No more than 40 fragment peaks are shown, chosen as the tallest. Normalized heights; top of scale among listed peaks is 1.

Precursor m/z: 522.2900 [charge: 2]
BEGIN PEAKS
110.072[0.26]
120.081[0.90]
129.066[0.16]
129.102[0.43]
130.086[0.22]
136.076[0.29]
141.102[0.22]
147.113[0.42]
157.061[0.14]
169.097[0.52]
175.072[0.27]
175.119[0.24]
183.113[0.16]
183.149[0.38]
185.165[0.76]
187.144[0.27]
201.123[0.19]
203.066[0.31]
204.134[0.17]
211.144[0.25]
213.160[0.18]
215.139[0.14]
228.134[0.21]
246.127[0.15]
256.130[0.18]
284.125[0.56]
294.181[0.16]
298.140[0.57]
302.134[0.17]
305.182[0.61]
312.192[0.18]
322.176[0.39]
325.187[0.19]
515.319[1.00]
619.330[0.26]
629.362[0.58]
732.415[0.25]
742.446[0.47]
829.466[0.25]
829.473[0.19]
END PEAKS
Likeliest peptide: DSVINPLTGK
Chance of being right: 99%
Elemental formula: C45H78N12O16
Calculated monoisotopic mass: 1042.5659 Da
Intensity explained: 43%
Assigned peaks:
BEGIN PEAKS
110.072[0.26] ?
120.081[0.90] ?
129.066[0.16] ?
129.102[0.43] y1-H2O+
130.086[0.22] y1-NH3+
136.076[0.29] ?
141.102[0.22] ?
147.113[0.42] y1+
157.061[0.14] ?
169.097[0.52] ?
175.072[0.27] a2+
175.119[0.24] ?
183.113[0.16] ?
183.149[0.38] ?
185.165[0.76] ?
187.144[0.27] ?
201.123[0.19] ?
203.066[0.31] b2+
204.134[0.17] y2+
211.144[0.25] ?
213.160[0.18] ?
215.139[0.14] ?
228.134[0.21] ?
246.127[0.15] ?
256.130[0.18] ?
284.125[0.56] b3-H2O+
294.181[0.16] int. PLT-H2O
298.140[0.57] ?
302.134[0.17] b3+
305.182[0.61] y3+
312.192[0.18] int. PLT
322.176[0.39] ?
325.187[0.19] int. INP
515.319[1.00] y5+
619.330[0.26] ?
629.362[0.58] y6+
732.415[0.25] ?
742.446[0.47] y7+
829.466[0.25] ?
829.473[0.19] ?
END PEAKS

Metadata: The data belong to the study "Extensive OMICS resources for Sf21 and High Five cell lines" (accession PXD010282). Species listed for the study: Spodoptera frugiperda and Trichoplusia ni. Experimental condition: strain: Sf21; material: cells; extract: tryptic peptides, high pH reversed-phase prefractionated; method: MaxQuant Andromeda peak list, HCD FTMS. Proteins were digested with trypsin. Processing: isotope clusters collapsed and converted to charge 1; other peaks left as measured.